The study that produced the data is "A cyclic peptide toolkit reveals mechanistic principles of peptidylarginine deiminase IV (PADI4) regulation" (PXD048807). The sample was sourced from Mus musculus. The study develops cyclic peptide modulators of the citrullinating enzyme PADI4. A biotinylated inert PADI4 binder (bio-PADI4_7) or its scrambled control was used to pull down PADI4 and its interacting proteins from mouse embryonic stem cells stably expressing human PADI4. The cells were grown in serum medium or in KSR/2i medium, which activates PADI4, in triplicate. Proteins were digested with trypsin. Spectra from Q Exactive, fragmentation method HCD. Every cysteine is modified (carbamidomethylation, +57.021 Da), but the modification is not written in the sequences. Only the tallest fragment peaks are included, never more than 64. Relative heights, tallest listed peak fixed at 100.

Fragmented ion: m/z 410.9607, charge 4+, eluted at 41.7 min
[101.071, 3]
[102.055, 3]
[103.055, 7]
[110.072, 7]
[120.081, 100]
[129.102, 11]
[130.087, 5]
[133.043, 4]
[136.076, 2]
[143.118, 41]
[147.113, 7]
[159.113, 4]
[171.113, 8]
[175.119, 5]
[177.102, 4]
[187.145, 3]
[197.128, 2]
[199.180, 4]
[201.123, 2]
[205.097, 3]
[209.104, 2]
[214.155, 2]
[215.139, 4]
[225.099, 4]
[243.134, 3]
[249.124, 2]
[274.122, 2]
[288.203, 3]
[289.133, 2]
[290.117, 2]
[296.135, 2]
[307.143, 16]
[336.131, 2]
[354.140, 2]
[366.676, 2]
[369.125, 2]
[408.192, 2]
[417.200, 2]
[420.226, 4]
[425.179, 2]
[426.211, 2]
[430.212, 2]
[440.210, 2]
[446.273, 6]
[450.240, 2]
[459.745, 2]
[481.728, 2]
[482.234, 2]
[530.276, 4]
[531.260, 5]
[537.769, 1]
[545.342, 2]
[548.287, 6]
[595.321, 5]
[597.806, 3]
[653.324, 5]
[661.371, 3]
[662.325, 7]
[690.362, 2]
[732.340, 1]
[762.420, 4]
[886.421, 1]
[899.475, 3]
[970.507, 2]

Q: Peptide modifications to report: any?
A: No reportable modification.

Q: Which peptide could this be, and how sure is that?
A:
1. FGLESHAHTIQICK (prob. 99%)

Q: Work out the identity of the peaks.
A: 120.081 = imm F | 143.118 = int. GL-CO | 307.143 = y2 | 129.102 = y1-H2O | 171.113 = int. GL | 147.113 = y1 | 662.325 = y11^2+ | 110.072 = imm H | 548.287 = y4 | 531.260 = y4-NH3 | 130.087 = y1-NH3 | 653.324 = y11-H2O^2+ | 133.043 = imm C(cam) | 420.226 = y3 | 215.139 = int. TI | 177.102 = a2 | 530.276 = y4-H2O | 762.420 = y6 | 225.099 = int. SH | 205.097 = b2 | 187.145 = int. TI-CO | 597.806 = y10^2+ | 899.475 = y7 | 102.055 = imm E | 243.134 = int. LE | 661.371 = y5 | 101.071 = imm Q | 197.128 = int. TI-H2O | 289.133 = y2-H2O | 209.104 = int. HA | 336.131 = int. ESH-H2O | 274.122 = int. IC | 354.140 = int. ESH | 425.179 = int. ESHA | 296.135 = int. SHA | 450.240 = y7^2+ | 970.507 = y8 | 290.117 = y2-NH3 | 481.728 = b9-H2O^2+ | 440.210 = b8^2+

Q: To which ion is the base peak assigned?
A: The ion imm F gives the peak at m/z 120.081; it corresponds to the immonium ion of phenylalanine.

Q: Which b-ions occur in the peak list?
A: b2 and b8.

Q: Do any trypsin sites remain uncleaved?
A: It has none.

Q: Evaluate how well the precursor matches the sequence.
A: Calculation gives m/z 410.9608, hence an error of -0.2 ppm.